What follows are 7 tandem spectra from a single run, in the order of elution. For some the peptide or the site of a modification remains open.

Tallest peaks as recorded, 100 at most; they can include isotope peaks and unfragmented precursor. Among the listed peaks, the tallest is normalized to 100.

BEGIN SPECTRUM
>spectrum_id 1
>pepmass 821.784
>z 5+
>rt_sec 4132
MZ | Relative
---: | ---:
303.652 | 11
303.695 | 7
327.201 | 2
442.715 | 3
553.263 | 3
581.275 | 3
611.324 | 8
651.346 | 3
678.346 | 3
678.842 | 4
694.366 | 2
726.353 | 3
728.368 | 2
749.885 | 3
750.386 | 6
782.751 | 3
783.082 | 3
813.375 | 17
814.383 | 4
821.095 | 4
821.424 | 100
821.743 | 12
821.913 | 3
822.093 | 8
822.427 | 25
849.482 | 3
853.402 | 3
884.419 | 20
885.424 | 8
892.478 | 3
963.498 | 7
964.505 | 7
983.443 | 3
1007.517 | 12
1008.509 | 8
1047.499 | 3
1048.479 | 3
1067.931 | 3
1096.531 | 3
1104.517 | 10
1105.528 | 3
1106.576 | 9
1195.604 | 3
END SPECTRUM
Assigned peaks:
  611.32 y5
  726.35 y6
  813.38 y7
  884.42 y8
  442.72 y8++
  1047.50 y9
  1104.52 y10
  814.38 y7 isotope
  885.42 y8 isotope
  1105.53 y10 isotope
Plausible peptides:
- TGTLTQNEM[+15.9949]TVNHVWTLNHEYEVTGQGYASDGHLER selected as M+1 | 50%

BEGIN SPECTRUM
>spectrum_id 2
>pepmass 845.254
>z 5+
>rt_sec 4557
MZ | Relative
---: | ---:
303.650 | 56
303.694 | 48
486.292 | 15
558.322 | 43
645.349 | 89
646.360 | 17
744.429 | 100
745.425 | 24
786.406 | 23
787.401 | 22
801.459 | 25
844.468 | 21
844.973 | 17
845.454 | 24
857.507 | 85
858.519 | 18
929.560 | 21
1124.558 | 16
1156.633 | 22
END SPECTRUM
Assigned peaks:
  558.32 y6
  645.35 y7
  744.43 y8
  857.51 y9
  1156.63 y12
  801.46 b7
  929.56 b8
Plausible peptides:
- RLPIGYTKPDSPTFIIDESGHKLANGQQGEIIVSGPAVSK selected as M+2 | 40%
- RLPIGYTKPDSPTFIIDESGHKLAN[+0.9840]GQQGEIIVSGPAVSK selected as M+1 | 15%
The 1 Da shift has two readings: isotope or deamidation.

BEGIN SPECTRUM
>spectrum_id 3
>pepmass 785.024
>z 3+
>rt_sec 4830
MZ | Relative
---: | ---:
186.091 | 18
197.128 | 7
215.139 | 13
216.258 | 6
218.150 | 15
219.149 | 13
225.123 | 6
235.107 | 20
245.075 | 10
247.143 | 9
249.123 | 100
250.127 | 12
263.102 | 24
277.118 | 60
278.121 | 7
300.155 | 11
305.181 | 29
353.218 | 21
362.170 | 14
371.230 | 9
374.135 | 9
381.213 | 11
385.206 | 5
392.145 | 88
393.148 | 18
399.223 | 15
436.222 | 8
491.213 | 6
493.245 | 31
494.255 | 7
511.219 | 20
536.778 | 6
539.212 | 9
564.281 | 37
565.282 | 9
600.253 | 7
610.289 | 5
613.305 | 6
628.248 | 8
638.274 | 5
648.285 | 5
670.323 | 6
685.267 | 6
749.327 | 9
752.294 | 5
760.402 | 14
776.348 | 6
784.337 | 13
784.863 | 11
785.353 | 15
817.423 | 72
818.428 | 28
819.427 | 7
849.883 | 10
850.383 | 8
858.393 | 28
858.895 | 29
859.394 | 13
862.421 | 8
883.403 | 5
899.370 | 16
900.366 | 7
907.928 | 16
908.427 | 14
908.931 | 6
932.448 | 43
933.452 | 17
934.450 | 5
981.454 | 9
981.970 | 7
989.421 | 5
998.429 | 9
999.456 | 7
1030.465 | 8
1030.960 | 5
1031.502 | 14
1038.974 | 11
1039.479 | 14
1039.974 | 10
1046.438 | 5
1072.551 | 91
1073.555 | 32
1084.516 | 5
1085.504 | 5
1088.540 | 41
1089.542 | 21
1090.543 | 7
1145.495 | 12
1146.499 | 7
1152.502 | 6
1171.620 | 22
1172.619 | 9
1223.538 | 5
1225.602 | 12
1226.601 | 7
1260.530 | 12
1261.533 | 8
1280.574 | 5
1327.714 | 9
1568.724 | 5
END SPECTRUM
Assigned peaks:
  218.15 y2
  305.18 y3
  436.22 y4
  493.25 y5
  564.28 y6
  760.40 y8
  817.42 y9
  932.45 y10
  1088.54 y12
  1225.60 y13
  613.31 y13++
  670.32 y14++
  1568.72 y16
  858.39 y17++
  907.93 y18++
  981.45 y19++
  1038.97 y20++
  277.12 b2
  392.15 b3
  539.21 b4
  776.35 y16-NH3++
  849.88 y17-NH3++
  1030.47 y20-NH3++
  374.14 b3-H2O
  249.12 a2
  511.22 a4
  197.13 PV internal
  219.15 FV-CO internal
  235.11 DF-CO internal
  245.08 ED internal
  247.14 FV internal
  263.10 DF internal
  362.17 DFV internal
  491.21 EDFV internal
  250.13 a2 isotope
  278.12 b2 isotope
  393.15 b3 isotope
  565.28 y6 isotope
  818.43 y9 isotope
  819.43 y9 2nd isotope
  850.38 y17-NH3++ isotope
  858.90 y17++ isotope
  859.39 y17++ 2nd isotope
  908.43 y18++ isotope
  908.93 y18++ 2nd isotope
  933.45 y10 isotope
  934.45 y10 2nd isotope
  1030.96 y20-NH3++ isotope
  1039.48 y20++ isotope
  1039.97 y20++ 2nd isotope
  1089.54 y12 isotope
  1090.54 y12 2nd isotope
  1226.60 y13 isotope
Plausible peptides:
- FEDFVFNDNHGVN[+0.9840]GPVAGMSAK | 99%
Protein match: Aldehyde-alcohol dehydrogenase (adhE, A0AAX1K2M4)

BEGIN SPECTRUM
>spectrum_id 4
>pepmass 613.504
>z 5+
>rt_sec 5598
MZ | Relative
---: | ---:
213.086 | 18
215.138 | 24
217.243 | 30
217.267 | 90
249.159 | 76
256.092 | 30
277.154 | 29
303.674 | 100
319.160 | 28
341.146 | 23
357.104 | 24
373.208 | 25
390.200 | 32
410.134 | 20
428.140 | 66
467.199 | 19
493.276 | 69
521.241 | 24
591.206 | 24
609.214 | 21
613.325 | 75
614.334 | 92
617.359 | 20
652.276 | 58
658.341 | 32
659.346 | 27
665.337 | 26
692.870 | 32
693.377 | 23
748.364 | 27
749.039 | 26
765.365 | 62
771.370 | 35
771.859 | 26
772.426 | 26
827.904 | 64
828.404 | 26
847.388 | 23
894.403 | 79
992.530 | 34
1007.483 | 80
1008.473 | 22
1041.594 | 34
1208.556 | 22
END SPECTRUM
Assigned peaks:
  319.16 y3
  390.20 y4
  521.24 y5
  652.28 y6
  765.37 y7
  894.40 y8
  1007.48 y9
  748.36 y20+++
  609.21 b6
  357.10 b4-H2O
  428.14 b5-H2O
  591.21 b6-H2O
  467.20 TNNH internal
Plausible peptides:
- DGDSAYLVTNNHVVKDAEKLEIMMAN[+0.9840]GK | 85%
Protein match: Trypsin-like peptidase domain-containing protein (IGS65_007600, A0AAX1K1I7)

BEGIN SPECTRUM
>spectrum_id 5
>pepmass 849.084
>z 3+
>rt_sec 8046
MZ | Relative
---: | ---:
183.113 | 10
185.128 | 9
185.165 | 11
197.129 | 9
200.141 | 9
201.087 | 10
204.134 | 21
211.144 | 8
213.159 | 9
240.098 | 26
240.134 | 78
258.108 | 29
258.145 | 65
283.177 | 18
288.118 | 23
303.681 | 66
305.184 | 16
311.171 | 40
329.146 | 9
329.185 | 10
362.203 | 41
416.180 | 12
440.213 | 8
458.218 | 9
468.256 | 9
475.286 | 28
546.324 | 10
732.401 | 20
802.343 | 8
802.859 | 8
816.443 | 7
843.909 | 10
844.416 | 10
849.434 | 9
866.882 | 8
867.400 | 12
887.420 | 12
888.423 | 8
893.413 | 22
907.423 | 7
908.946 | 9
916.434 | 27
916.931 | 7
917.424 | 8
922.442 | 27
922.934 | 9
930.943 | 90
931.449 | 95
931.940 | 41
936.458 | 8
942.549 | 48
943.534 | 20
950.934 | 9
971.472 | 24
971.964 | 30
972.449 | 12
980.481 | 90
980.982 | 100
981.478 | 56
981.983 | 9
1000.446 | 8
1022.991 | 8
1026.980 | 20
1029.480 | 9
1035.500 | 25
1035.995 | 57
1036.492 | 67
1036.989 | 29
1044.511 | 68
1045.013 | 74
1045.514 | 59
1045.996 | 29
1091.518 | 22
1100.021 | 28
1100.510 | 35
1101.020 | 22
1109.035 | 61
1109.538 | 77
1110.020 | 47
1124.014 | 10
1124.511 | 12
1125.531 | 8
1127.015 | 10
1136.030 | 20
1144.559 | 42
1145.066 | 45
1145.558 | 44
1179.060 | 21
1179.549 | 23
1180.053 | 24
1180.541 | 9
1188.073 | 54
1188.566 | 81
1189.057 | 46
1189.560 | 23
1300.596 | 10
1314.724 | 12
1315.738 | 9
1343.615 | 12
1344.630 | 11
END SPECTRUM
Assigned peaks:
  204.13 y2
  305.18 y3
  362.20 y4
  475.29 y5
  546.32 y6
  732.40 y7
  942.55 y9
  1343.62 y12
  843.91 y15++
  887.42 y16++
  930.94 y17++
  980.48 y18++
  1044.51 y19++
  1109.04 y20++
  1144.56 y21++
  1188.07 y22++
  258.15 b3
  329.19 b4
  458.22 b5
  1091.52 y10-H2O
  922.44 y17-NH3++
  971.47 y18-H2O++
  1035.50 y19-H2O++
  1036.00 y19-NH3++
  1100.02 y20-H2O++
  1136.03 y21-NH3++
  1179.06 y22-H2O++
  240.13 b3-H2O
  311.17 b4-H2O
  440.21 b5-H2O
  972.45 b10-H2O
  185.13 IA internal
  185.17 VI-CO internal
  201.09 AE internal
  211.14 PI internal
  213.16 VI internal
  240.10 EQ-H2O internal
  258.11 EQ internal
  288.12 SAE internal
  329.15 AEQ internal
  416.18 SAEQ internal
  844.42 y15++ isotope
  931.45 y17++ isotope
  980.98 y18++ isotope
  981.48 y18++ 2nd isotope
  981.98 y18++ 3rd isotope
  1036.49 y19-NH3++ isotope
  1036.99 y19-NH3++ 2nd isotope
  1045.01 y19++ isotope
  1045.51 y19++ 2nd isotope
  1109.54 y20++ isotope
  1145.07 y21++ isotope
  1145.56 y21++ 2nd isotope
  1188.57 y22++ isotope
  1344.63 y12 isotope
Plausible peptides:
- GLSAEQVSSMVIAYEPIWAIGTGK with a calcium ion in place of two protons (+37.947 Da); the site is not settled | 90%
Protein match: Triosephosphate isomerase (tpiA, P72484)

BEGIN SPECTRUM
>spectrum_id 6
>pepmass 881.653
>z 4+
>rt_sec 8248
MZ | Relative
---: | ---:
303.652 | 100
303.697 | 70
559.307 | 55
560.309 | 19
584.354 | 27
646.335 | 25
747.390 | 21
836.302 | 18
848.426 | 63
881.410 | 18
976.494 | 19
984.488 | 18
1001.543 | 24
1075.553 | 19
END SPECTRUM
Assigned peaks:
  559.31 y5
  646.34 y6
  747.39 y7
  848.43 y8
  976.49 y9
  1075.55 y10
  836.30 b7
  560.31 y5 isotope
Plausible peptides:
- TM[+15.9949]GDDWNLFDGDSNPLYDVYIVQTTSPSEVK selected as M+1 | 55%

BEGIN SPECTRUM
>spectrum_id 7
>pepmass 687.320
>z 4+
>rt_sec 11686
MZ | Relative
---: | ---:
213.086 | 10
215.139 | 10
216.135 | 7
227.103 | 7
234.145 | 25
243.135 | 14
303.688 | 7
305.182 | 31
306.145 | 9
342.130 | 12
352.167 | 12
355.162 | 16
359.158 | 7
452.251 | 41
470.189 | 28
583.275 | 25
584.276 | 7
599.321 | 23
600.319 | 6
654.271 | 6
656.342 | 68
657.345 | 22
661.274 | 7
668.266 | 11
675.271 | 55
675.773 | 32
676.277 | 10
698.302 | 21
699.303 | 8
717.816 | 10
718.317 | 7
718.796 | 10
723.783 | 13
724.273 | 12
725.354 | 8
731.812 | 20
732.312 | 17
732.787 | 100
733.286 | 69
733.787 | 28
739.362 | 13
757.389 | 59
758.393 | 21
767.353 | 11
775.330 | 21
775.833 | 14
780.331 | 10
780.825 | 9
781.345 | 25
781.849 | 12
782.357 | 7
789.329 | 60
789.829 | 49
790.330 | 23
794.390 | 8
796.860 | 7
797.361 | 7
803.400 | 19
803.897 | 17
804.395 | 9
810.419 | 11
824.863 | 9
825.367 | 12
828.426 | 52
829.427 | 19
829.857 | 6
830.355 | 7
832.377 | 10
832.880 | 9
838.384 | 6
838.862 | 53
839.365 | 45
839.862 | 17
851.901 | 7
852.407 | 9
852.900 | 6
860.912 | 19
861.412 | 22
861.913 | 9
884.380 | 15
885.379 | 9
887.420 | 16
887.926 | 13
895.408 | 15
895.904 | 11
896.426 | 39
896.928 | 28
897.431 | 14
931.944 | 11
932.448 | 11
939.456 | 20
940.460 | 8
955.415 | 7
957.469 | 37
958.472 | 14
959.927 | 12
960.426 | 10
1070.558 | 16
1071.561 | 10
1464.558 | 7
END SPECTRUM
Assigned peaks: nothing assigned
Plausible peptides: unassigned

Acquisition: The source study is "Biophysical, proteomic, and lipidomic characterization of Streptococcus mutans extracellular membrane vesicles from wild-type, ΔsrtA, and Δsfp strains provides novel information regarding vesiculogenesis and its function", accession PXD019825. Organism: Streptococcus mutans serotype C. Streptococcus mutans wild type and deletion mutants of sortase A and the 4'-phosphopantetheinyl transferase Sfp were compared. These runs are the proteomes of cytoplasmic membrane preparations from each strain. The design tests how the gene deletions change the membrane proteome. The digesting enzyme was trypsin. Instrument | Q Exactive HF.